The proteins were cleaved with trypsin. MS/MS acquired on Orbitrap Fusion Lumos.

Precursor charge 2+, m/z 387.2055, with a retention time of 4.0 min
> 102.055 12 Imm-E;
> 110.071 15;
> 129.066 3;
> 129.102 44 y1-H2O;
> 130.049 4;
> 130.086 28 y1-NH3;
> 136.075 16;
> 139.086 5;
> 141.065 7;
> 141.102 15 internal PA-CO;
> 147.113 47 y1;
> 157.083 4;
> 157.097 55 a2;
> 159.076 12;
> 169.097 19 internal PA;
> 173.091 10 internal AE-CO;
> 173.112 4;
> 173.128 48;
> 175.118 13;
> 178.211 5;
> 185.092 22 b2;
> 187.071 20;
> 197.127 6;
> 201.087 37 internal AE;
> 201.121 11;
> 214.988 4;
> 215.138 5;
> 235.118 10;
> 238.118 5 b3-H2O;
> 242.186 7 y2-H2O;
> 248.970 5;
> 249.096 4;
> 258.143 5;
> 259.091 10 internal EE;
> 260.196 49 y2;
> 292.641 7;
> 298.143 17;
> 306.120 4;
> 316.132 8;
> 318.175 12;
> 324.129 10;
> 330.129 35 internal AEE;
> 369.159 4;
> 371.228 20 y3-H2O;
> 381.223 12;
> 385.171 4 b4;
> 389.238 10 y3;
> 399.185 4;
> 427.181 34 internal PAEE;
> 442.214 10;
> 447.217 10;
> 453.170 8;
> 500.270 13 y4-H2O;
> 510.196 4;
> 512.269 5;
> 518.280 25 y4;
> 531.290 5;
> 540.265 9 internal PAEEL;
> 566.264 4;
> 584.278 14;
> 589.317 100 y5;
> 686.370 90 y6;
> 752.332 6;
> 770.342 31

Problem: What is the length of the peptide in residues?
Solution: It has 7 residues.

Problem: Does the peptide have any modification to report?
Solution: None.

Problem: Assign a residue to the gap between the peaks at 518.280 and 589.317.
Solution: A gap of 71.037 fits alanine (A), residue mass 71.037.

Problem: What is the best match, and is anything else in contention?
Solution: SPAEELK 0.99

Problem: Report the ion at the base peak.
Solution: Identity of m/z 589.317: y5 - the last 5 residues (AEELK), charge 1+.

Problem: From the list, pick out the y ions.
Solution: y1, y2, y3, y4, y5 and y6.

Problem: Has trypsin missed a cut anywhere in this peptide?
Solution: The peptide contains none.